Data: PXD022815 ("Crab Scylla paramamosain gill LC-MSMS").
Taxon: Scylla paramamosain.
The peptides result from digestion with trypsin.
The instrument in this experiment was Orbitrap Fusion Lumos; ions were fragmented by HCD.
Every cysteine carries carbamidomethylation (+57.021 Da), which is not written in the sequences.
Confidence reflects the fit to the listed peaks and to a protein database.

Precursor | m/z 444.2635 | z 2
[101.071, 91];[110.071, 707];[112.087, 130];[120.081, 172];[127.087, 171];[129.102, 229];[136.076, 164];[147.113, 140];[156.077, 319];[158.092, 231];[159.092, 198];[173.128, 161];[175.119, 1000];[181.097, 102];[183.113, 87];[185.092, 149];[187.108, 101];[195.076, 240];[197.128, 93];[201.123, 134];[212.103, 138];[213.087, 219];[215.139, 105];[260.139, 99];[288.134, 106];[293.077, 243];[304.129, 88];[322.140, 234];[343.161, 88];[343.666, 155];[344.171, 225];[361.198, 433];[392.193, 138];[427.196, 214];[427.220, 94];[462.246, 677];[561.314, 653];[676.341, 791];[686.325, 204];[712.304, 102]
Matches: not identified
Measured neutral mass: 886.512 Da